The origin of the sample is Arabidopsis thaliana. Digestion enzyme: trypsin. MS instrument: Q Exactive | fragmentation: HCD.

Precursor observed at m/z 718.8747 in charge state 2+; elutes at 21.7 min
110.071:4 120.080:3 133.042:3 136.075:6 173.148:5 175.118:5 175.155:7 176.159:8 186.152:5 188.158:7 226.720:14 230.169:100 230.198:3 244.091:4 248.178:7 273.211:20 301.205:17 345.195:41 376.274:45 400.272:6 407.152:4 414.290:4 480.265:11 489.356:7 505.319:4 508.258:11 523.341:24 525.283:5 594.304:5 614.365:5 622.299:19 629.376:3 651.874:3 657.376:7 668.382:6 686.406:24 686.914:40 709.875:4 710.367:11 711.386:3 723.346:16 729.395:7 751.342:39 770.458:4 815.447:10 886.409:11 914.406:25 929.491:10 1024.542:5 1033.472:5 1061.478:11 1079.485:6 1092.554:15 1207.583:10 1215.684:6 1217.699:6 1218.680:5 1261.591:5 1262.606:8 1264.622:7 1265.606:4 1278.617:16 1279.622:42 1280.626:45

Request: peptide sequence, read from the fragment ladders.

The neutral mass of the precursor (m/z 718.8747, 2+) is 1435.735 Da.

y series, reading in from the C-terminus, initial value water plus a proton (19.018):
y1 376.274: +357.256 = K(+229.16)
y2 523.341: +147.067 = F
y3 686.406: +163.065 = Y
y4 815.447: +129.041 = E
y5 929.491: +114.044 = N
y6 1092.554: +163.063 = Y
Intact peptide (MH+) less the final y ion: 344.19 = D with the terminal +229.16

Beginning at a proton (1.007), read the b ions from the N-terminus:
b1 345.195: +344.188 = D with the terminal +229.16
b2 508.258: +163.063 = Y
b3 622.299: +114.041 = N
b4 751.342: +129.043 = E
b5 914.406: +163.064 = Y
b6 1061.478: +147.072 = F
Taking water and the last b ion from MH+ leaves 357.25 = K(+229.16)

Matched peptide: (+229.16)-DYNEYFK(+229.16). Calculated mass: 1435.739 Da.

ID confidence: 99%
Ion assignments: 376.27 [y1], 523.34 [y2], 686.41 [y3], 815.45 [y4], 929.49 [y5], 1092.55 [y6], 345.20 [b1], 508.26 [b2], 622.30 [b3], 751.34 [b4], 914.41 [b5], 1061.48 [b6], 480.27 [a2], 594.30 [a3], 723.35 [a4], 886.41 [a5], 1033.47 [a6], 709.88 [precursor-H2O++], 710.37 [precursor-NH3++], 407.15 [int(YNE)], 120.08 [imm(F)], 136.08 [imm(Y)], 230.17 [tag ion]